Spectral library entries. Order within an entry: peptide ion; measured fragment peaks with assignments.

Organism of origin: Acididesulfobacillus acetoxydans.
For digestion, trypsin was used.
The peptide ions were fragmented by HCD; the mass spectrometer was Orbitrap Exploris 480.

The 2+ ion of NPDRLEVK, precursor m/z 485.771
x 101.107 | h 0.04 | ion K immonium
x 102.055 | h 0.04 | ion E immonium
x 110.072 | h 0.06
x 129.103 | h 0.83 | ion y1-H2O
x 130.087 | h 0.33 | ion y1-NH3
x 136.076 | h 0.04
x 147.099 | h 0.04
x 147.114 | h 0.64 | ion y1
x 159.114 | h 0.27
x 175.120 | h 0.08
x 184.110 | h 0.04 | ion a2
x 187.109 | h 0.16
x 195.077 | h 0.04 | ion b2-NH3
x 200.140 | h 0.07
x 228.172 | h 0.05 | ion y2-H2O
x 240.641 | h 0.04
x 244.167 | h 0.06
x 246.182 | h 0.50 | ion y2
x 275.210 | h 0.05
x 343.209 | h 0.04
x 354.673 | h 0.06 | ion b6-NH3^2
x 357.218 | h 0.07 | ion y3-H2O
x 363.186 | h 0.11 | ion b6^2
x 371.241 | h 0.04
x 382.221 | h 0.10
x 392.737 | h 0.16
x 395.692 | h 0.05
x 419.743 | h 0.10 | ion y7-H2O^2
x 420.241 | h 0.12 | ion y7-NH3^2
x 428.751 | h 0.66 | ion y7^2
x 447.738 | h 0.05
x 456.292 | h 0.13
x 468.245 | h 0.07
x 468.745 | h 0.08
x 469.240 | h 0.04
x 476.775 | h 0.08 | ion p-H2O^2
x 477.259 | h 0.50 | ion p-NH3^2
x 479.604 | h 0.06
x 479.939 | h 0.08
x 483.234 | h 0.04 | ion b4
x 570.331 | h 0.05
x 585.338 | h 0.33
x 596.315 | h 0.05 | ion b5
x 611.316 | h 0.17 | ion int(PDRLE)
x 613.341 | h 0.04
x 644.410 | h 0.14 | ion y5
x 649.287 | h 0.04
x 682.392 | h 0.04
x 696.370 | h 0.09
x 697.366 | h 0.14 | ion a6
x 708.333 | h 0.20 | ion b6-NH3
x 710.381 | h 0.14
x 713.437 | h 0.12
x 721.397 | h 0.04
x 725.362 | h 1.00 | ion b6
x 742.416 | h 0.04 | ion y6-NH3
x 759.431 | h 0.12 | ion y6
x 784.473 | h 0.39
x 796.432 | h 0.12 | ion a7
x 807.407 | h 0.09 | ion b7-NH3
x 824.428 | h 0.40 | ion b7
x 826.415 | h 0.04
x 856.497 | h 0.19 | ion y7
x 940.937 | h 0.04
Posterior probability: 99%

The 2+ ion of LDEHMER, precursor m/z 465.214
x 102.055 | h 0.16 | ion E immonium
x 104.053 | h 0.13 | ion M immonium
x 110.072 | h 0.38 | ion H immonium
x 120.081 | h 0.10
x 129.103 | h 1.00
x 130.087 | h 0.06
x 131.119 | h 0.08
x 136.076 | h 0.06
x 147.114 | h 0.08
x 160.080 | h 0.05
x 171.150 | h 0.06
x 173.130 | h 0.13
x 175.120 | h 0.26 | ion y1
x 183.114 | h 0.07
x 200.141 | h 0.12
x 201.124 | h 0.18 | ion a2
x 229.119 | h 0.05 | ion b2
x 242.151 | h 0.09
x 244.167 | h 0.11
x 280.142 | h 0.05
x 286.637 | h 0.13 | ion y4^2
x 291.168 | h 0.05
x 342.154 | h 0.09 | ion y5-H2O^2
x 346.682 | h 0.09
x 351.157 | h 0.07 | ion y5^2
x 405.221 | h 0.05
x 408.252 | h 0.09
x 408.671 | h 0.17 | ion y6^2
x 429.264 | h 0.07
x 435.200 | h 0.18 | ion y3
x 450.283 | h 0.13
x 451.271 | h 0.05
x 452.270 | h 0.06
x 456.286 | h 0.07
x 484.256 | h 0.10
x 533.792 | h 0.07
x 564.275 | h 0.06
x 568.346 | h 0.07
x 572.261 | h 0.12 | ion y4
x 581.325 | h 0.26
x 582.276 | h 0.07
x 585.365 | h 0.07
x 586.362 | h 0.17
x 595.383 | h 0.05
x 604.358 | h 0.06
x 614.334 | h 0.06
x 615.335 | h 0.20
x 616.340 | h 0.21
x 670.418 | h 0.08
x 685.430 | h 0.05
x 687.436 | h 0.06
x 692.357 | h 0.07
x 699.406 | h 0.05
x 701.308 | h 0.10 | ion y5
x 701.472 | h 0.05
x 710.369 | h 0.42
x 727.420 | h 0.06
x 728.421 | h 0.28
x 729.424 | h 0.61
x 800.456 | h 0.06
x 816.335 | h 0.16 | ion y6
x 866.460 | h 0.17
x 908.454 | h 0.13
x 967.502 | h 0.18
Posterior probability: 95%

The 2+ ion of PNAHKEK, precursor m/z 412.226
x 102.055 | h 0.04 | ion E immonium
x 110.072 | h 0.09 | ion H immonium
x 120.081 | h 1.00
x 129.103 | h 0.31 | ion y1-H2O
x 130.087 | h 0.07 | ion y1-NH3
x 136.076 | h 0.09
x 147.114 | h 0.15 | ion y1
x 167.082 | h 0.05
x 175.120 | h 0.04
x 184.109 | h 0.05 | ion a2
x 193.098 | h 0.07
x 209.104 | h 0.03
x 212.104 | h 0.15 | ion b2
x 217.099 | h 0.09
x 226.120 | h 0.04
x 227.104 | h 0.08
x 235.108 | h 0.14
x 240.135 | h 0.04
x 244.130 | h 0.03
x 258.144 | h 0.05 | ion y2-H2O
x 261.158 | h 0.12
x 262.157 | h 0.03 | ion y4-H2O^2
x 263.105 | h 0.07
x 266.162 | h 0.07
x 276.156 | h 0.05 | ion y2
x 283.141 | h 0.05 | ion b3
x 302.100 | h 0.08
x 323.146 | h 0.05 | ion int(NAH)
x 329.172 | h 0.04
x 355.187 | h 0.03 | ion y6-NH3^2
x 363.699 | h 0.06 | ion y6^2
x 374.242 | h 0.07
x 377.697 | h 0.04
x 386.240 | h 0.03 | ion y3-H2O
x 392.206 | h 0.04 | ion a4
x 394.703 | h 0.03
x 395.204 | h 0.04 | ion int(HKE)
x 403.223 | h 0.10 | ion p-H2O^2
x 403.716 | h 0.15 | ion p-NH3^2
x 404.203 | h 0.03
x 404.253 | h 0.04 | ion y3
x 420.200 | h 0.05 | ion b4
x 451.239 | h 0.05
x 466.239 | h 0.05 | ion int(AHKE)
x 520.275 | h 0.06
x 541.312 | h 0.12 | ion y4
x 548.293 | h 0.05 | ion b5
x 560.306 | h 0.21
x 565.307 | h 0.03
x 580.284 | h 0.06
x 612.350 | h 0.24 | ion y5
x 613.346 | h 0.05
x 657.321 | h 0.05
x 658.309 | h 0.04
x 659.330 | h 0.07 | ion b6-H2O
x 675.334 | h 0.25
x 691.354 | h 0.03
x 694.352 | h 0.05
x 695.350 | h 0.09
x 708.371 | h 0.04
x 709.367 | h 0.07 | ion y6-NH3
x 726.393 | h 0.35 | ion y6
x 737.355 | h 0.08
x 754.387 | h 0.04
Posterior probability: 99%